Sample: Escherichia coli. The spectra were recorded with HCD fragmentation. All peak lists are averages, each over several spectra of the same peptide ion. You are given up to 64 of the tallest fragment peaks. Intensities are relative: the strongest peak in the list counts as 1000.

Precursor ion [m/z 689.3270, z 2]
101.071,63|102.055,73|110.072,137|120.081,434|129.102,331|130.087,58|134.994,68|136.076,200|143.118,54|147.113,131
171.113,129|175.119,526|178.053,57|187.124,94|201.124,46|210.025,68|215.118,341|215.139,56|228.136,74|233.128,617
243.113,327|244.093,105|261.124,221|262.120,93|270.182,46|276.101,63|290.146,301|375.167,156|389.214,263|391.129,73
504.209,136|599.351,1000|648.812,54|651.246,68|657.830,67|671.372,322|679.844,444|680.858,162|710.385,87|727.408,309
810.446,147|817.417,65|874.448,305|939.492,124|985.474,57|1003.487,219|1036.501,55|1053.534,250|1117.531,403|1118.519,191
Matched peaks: 175.119 y1; 290.146 y2; 389.214 y3; 599.351 y5; 727.408 y6; 874.448 y7; 1003.487 y8; 1117.531 y9; 261.124 b2; 375.167 b3; 504.209 b4; 651.246 b5; 710.385 y6-17; 810.446 y7-64; 939.492 y8-64; 985.474 y8-18; 1053.534 y9-64; 243.113 b2-18; 233.128 a2; 244.093 int NE; 262.120 int FN; 276.101 int M[Oxidation]Q; 391.129 int NEM[Oxidation]; 101.071 immonium Q; 102.055 immonium E; 120.081 immonium F; 1118.519 y9 isotope
Top hit: [Acetyl]-AFNEM[Oxidation]QPIVDR
Certainty: near certain
Elemental formula: C59H92N16O20S
Backbone bonds with an ion: 8 of 10
Source protein: Small ribosomal subunit protein bS20 (rpsT, P0A7U7)
Protein's organism: Escherichia coli